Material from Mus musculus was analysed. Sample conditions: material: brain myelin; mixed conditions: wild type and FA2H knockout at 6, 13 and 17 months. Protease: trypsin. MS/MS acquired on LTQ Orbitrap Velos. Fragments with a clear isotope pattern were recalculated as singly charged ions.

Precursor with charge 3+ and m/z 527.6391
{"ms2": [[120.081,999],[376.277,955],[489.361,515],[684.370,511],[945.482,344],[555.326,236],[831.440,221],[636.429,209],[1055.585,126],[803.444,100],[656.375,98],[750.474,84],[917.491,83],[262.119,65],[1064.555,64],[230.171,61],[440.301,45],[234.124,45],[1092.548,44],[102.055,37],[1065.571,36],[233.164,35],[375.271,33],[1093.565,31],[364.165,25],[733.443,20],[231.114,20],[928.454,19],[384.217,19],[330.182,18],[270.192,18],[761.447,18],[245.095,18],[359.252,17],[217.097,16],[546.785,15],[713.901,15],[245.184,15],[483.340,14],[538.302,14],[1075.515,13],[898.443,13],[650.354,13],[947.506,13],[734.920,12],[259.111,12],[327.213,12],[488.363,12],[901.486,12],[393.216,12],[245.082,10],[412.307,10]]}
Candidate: RLGLDEFNFIK[TMT6plex]
ID confidence: 0.99
Modified residues: a TMT 6/10/11-plex tag on K11; Molecular formula: C71[13C]4H118N17[15N]O19; Explained intensity: 90%; Backbone bonds with an ion: 9 of 10; Taxon: Mus musculus
Assigned peaks:
E immonium: 102.055
F immonium: 120.081
tag ion: 230.171
int(FN-CO): 234.124
y2²⁺: 245.184
int(FN): 262.119
b2: 270.192
b3: 327.213
y1-NH3: 359.252
y1: 376.277
a4: 412.307
b4: 440.301
y2: 489.361
b5-NH3: 538.302
b9²⁺: 546.785
b5: 555.326
y3: 636.429
a6: 656.375
b6: 684.370
y4-NH3: 733.443
y4: 750.474
a7: 803.444
b7: 831.440
a8: 917.491
b8-NH3: 928.454
b8: 945.482
a9: 1064.555
b9-NH3: 1075.515
b9: 1092.548